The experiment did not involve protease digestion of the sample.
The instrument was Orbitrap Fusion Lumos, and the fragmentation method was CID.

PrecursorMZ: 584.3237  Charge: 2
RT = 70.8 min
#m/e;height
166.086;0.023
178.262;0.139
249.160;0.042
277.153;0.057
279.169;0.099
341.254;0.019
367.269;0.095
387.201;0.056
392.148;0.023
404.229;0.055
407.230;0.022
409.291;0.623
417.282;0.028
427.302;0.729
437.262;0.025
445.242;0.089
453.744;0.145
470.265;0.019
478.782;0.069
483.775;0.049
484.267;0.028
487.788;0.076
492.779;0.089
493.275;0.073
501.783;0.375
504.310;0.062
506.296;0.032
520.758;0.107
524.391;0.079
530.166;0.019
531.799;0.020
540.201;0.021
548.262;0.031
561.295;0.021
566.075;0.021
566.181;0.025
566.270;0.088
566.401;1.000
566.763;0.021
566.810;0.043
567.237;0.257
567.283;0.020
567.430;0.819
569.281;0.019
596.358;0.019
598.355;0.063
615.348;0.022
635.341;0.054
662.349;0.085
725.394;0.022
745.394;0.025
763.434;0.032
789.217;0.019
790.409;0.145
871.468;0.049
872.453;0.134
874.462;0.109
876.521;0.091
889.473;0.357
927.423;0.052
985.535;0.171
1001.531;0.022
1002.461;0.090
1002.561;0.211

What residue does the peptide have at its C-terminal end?
Phenylalanine, written F.

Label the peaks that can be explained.
166.086 [y1] | 279.169 [y2] | 341.254 [internal LKV] | 387.201 [b3-H2O] | 407.230 [y3] | 445.242 [b7^2+] | 492.779 [b8-H2O^2+] | 493.275 [b8-NH3^2+] | 501.783 [b8^2+] | 615.348 [b5-NH3] | 635.341 [y5] | 763.434 [y6] | 871.468 [b7-H2O] | 872.453 [b7-NH3] | 876.521 [y7] | 889.473 [b7] | 985.535 [b8-NH3] | 1002.561 [b8]

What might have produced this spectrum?
QYLKVEQLF (prob. 0.95)

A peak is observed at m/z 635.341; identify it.
Ion y5 is the peak at m/z 635.341: the last 5 residues (VEQLF), charge 1+.

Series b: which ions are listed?
b7 and b8.

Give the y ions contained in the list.
y1, y2, y3, y5, y6 and y7.

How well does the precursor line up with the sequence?
Theory gives m/z 584.3241; the error is then -0.6 ppm.